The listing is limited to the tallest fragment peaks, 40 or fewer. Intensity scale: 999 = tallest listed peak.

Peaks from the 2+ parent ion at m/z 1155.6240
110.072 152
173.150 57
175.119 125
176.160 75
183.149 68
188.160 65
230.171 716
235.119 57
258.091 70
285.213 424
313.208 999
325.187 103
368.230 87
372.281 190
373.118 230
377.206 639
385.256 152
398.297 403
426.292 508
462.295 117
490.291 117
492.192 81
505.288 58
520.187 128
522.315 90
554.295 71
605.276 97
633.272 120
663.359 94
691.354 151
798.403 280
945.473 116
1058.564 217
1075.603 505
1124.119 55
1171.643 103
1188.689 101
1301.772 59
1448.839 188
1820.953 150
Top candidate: [TMT6plex]-M[Oxidation]IPC[Carbamidomethyl]DFLIPVQTQHPIR
Confidence in the match: 99%
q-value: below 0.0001; Measured neutral mass: 2309.233 Da
Fragment assignments:
110.072 152 imm H
173.150 57 unassigned
175.119 125 y1
176.160 75 unassigned
183.149 68 unassigned
188.160 65 unassigned
230.171 716 whole tag
235.119 57 unassigned
258.091 70 unassigned
285.213 424 unassigned
313.208 999 unassigned
325.187 103 internal-PVQ
368.230 87 y3-NH3
372.281 190 unassigned
373.118 230 internal-PC[Carbamidomethyl]D
377.206 639 b1
385.256 152 y3
398.297 403 unassigned
426.292 508 b2-CH4SO
462.295 117 a2
490.291 117 b2
492.192 81 unassigned
505.288 58 y4-NH3
520.187 128 internal-PC[Carbamidomethyl]DF
522.315 90 y4
554.295 71 internal-PVQTQ
605.276 97 unassigned
633.272 120 internal-PC[Carbamidomethyl]DFL
663.359 94 unassigned
691.354 151 internal-PVQTQH
798.403 280 b5-CH4SO
945.473 116 b6-CH4SO
1058.564 217 unassigned
1075.603 505 y9
1124.119 55 unassigned
1171.643 103 b8-CH4SO
1188.689 101 y10
1301.772 59 y11
1448.839 188 y12
1820.953 150 y15

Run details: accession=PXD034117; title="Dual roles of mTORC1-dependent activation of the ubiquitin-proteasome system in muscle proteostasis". Organism(s): Mus musculus. Recorded for this sample: material: skeletal muscle. For digestion, trypsin was used. The instrument was Q Exactive HF.